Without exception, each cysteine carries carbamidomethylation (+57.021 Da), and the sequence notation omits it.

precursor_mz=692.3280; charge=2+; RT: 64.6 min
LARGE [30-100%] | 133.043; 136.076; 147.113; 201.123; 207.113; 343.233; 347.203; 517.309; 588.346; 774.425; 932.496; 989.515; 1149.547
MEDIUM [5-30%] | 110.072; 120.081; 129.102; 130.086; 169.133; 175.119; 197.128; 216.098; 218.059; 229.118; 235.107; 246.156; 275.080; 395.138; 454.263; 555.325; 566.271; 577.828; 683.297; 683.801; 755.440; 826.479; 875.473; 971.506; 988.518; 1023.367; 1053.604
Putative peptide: AYCGGTWAGITAR
P(correct): 99%
Formula: C60H90N18O18S | Precursor mass error: +1.0 ppm | Intensity explained: 66% | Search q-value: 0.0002 | Observed mass: 1382.641 Da | Order taken from the database: A1-Y2, G9-I10
Assignments: 133.04 imm. C(cam); 136.08 imm. Y; 175.12 y1; 207.11 a2; 216.10 internal GGT; 218.06 internal CG; 235.11 b2; 246.16 y2; 275.08 internal CGG; 347.20 y3; 395.14 b3; 517.31 y5; 566.27 y11-H2O^2; 588.35 y6; 774.43 y7; 875.47 y8; 932.50 y9; 971.51 y10-H2O; 989.52 y10; 1149.55 y11

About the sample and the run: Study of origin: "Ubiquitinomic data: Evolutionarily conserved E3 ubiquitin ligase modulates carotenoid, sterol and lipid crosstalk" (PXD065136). Source species: Phaffia rhodozyma. The study asks how the E3 ubiquitin ligase PTR1 regulates carotenoid, sterol and lipid metabolism in the astaxanthin-producing yeast Xanthophyllomyces dendrorhous. Ubiquitinated peptides from wild-type strain CBS 6938 cells were compared with those from a PTR1-disrupted mutant. Sample details: strain: CBS 6938; genotype: wild type; material: cells; time: 12 h culture; extract: K-ε-GG ubiquitin remnant peptide enrichment. Proteins were cut into peptides with trypsin. Note that the data were acquired on Q Exactive HF-X with HCD fragmentation.